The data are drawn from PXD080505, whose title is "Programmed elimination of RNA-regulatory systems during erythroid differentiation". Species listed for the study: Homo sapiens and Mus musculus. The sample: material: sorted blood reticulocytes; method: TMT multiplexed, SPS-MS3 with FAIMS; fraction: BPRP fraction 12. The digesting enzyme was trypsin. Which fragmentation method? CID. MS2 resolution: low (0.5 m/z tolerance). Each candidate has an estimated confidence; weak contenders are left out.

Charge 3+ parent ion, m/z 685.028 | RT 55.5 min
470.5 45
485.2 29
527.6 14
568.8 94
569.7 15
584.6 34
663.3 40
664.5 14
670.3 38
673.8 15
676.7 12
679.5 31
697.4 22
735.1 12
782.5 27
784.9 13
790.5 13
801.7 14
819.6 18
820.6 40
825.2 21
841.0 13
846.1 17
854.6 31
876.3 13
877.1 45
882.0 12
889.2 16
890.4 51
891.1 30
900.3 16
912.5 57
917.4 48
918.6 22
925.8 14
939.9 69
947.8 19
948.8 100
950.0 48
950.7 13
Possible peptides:
#1 (+229.16)-AIAVLTSGGDAQGMNAAVR and a sodium ion in place of a proton (+21.982 Da), position not fixed by the fragments: 0.40
Measured neutral mass: 2052.062 Da
Peak assignments:
y9: 917.4
y10²⁺ +D(+21.98): 527.6
y16²⁺: 784.9
y17²⁺ +A: 820.6
y18²⁺ +I: 877.1
b3 +(+229.16)-AIA: 485.2
b5 +VL: 697.4
b10²⁺: 568.8
b15²⁺: 819.6
b17²⁺ +AA: 890.4
b18²⁺ +V: 939.9
y12²⁺ or b4: 584.6
b16-H2O²⁺ or y8: 846.1
y9 iso1: 918.6